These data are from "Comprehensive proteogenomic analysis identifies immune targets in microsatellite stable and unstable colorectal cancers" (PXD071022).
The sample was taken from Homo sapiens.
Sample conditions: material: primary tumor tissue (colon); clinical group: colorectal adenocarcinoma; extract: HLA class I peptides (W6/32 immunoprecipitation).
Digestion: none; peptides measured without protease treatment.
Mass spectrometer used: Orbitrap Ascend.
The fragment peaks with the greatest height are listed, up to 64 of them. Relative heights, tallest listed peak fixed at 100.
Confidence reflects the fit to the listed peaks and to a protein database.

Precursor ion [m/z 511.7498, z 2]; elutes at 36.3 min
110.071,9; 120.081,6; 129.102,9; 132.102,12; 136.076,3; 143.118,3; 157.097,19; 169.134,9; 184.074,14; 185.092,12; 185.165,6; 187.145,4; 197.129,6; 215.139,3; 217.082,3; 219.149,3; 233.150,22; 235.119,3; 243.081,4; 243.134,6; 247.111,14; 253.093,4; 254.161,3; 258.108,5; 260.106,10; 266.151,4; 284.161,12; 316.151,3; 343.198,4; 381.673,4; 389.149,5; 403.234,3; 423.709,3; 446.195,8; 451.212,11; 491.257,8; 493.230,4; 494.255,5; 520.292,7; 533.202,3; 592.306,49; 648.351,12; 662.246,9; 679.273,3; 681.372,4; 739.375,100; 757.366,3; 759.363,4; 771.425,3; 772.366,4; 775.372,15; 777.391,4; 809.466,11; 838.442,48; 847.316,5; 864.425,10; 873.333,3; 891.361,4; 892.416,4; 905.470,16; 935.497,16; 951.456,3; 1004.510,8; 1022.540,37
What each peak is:
* 132.102 = y1
* 233.150 = y2
* 520.292 = y4
* 648.351 = y5
* 777.391 = y6
* 864.425 = y7
* 951.456 = y8
* 215.139 = y2-18
* 423.709 = y7-18(2+)
Putative peptide: ASSEQMRTL, fairly confident, 90%
Molecular formula: C40H71N13O16S
Monoisotopic mass: 1021.4862 Da
Error: -1.2 ppm
Share of listed intensity explained: 12%
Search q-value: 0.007
Protein's organism: Homo sapiens
Residues the ladder does not order: M6-R7